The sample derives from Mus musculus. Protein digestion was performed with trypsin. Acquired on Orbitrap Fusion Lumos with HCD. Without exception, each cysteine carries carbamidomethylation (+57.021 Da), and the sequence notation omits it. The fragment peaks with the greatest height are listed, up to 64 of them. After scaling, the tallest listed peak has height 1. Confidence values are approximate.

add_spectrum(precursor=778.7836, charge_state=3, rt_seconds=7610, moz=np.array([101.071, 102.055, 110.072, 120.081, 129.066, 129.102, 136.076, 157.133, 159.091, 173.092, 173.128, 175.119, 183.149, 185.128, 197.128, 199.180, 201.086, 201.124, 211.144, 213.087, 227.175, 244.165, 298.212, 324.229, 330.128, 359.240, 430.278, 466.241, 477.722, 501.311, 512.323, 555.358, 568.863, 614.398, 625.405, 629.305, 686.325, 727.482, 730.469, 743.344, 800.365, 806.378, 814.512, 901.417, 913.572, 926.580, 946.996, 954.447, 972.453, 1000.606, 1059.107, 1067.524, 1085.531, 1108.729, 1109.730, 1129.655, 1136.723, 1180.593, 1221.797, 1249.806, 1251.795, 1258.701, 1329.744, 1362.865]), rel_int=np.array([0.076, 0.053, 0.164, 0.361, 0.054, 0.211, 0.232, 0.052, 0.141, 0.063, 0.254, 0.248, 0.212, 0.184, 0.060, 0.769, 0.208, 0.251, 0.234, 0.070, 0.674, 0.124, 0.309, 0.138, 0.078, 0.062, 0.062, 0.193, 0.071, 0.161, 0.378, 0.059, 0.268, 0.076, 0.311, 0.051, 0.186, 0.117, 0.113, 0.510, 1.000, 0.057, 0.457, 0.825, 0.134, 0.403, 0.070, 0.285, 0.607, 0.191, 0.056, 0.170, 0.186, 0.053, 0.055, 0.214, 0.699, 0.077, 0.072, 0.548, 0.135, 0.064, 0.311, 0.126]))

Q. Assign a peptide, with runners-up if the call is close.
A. SLFLLRPVPILLATGGGYAGYR, probability 99%

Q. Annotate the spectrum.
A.
175.119,y1
466.241,y4
629.305,y5
686.325,y6
743.344,y7
800.365,y8
901.417,y9
972.453,y10
1085.531,y11
201.124,b2
730.469,b6
926.580,b8
512.323,b9++
1136.723,b10
568.863,b10++
1249.806,b11
625.405,b11++
954.447,y10-H2O
477.722,y10-H2O++
1067.524,y11-H2O
1059.107,y20-NH3++
173.128,a2
1108.729,a10
101.071,AG-CO internal
129.066,AG internal
157.133,LA-CO internal
173.092,AT internal
183.149,PI-CO internal
185.128,LA internal
197.128,PV internal
211.144,PI internal
324.229,PIL internal
120.081,Imm-F
136.076,Imm-Y
1109.730,a10 iso1
Another precursor seems to contribute: LIAEESVSLLAAALR, 2+, precursor 778.45. Ions: b2 227.175, b3 298.212, y3 359.240, y4 430.278, y5 501.311, y6 614.398, y7 727.482, y8 814.512, y11 1129.655, y12 1258.701, y13 1329.744